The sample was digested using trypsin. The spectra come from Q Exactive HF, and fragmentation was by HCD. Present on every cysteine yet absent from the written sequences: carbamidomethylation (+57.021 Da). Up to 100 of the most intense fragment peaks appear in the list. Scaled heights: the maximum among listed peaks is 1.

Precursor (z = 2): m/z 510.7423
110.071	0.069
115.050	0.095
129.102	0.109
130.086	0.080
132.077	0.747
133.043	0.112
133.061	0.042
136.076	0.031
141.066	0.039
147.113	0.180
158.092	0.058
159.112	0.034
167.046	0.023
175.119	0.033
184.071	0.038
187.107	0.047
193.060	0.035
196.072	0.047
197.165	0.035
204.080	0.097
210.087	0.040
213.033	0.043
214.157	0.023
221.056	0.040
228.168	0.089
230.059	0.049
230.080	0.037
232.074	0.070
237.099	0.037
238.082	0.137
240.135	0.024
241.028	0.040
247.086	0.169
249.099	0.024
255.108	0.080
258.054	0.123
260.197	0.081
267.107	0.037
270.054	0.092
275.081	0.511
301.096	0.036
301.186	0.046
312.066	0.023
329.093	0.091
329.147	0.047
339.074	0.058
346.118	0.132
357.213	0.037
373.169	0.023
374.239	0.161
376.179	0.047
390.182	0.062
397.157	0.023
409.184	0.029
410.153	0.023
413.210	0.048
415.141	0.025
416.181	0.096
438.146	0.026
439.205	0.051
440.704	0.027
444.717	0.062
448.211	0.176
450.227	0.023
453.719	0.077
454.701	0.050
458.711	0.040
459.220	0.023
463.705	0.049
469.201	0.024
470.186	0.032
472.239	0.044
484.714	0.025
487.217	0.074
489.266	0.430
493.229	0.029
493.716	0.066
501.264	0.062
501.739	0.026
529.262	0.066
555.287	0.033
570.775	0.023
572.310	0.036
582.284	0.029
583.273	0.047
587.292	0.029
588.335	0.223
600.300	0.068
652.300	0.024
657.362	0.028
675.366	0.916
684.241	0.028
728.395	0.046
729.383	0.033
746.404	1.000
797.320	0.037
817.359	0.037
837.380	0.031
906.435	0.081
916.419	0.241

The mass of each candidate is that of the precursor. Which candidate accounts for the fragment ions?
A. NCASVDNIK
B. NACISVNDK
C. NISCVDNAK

Option: A; peptide: NCASVDNIK. The counts of b and y ions that match are 11 for A, 6 for B and 3 for C.

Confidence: 99%
What each peak is: 129.102 is y1-H2O | 130.086 is y1-NH3 | 133.043 is imm(C(cam)) | 147.113 is y1 | 159.112 is int SV-CO | 187.107 is int SV | 204.080 is int CA-CO | 232.074 is int CA | 247.086 is a2 | 258.054 is b2-NH3 | 260.197 is y2 | 275.081 is b2 | 329.093 is b3-NH3 | 329.147 is int VDN | 346.118 is b3 | 357.213 is y3-NH3 | 373.169 is int ASVD | 374.239 is y3 | 415.141 is b4-H2O | 444.717 is y8-H2O(2+) | 453.719 is y8(2+) | 472.239 is y4-NH3 | 489.266 is y4 | 501.739 is prec-H2O(2+) | 588.335 is y5 | 657.362 is y6-H2O | 675.366 is y6 | 728.395 is y7-H2O | 729.383 is y7-NH3 | 746.404 is y7 | 906.435 is y8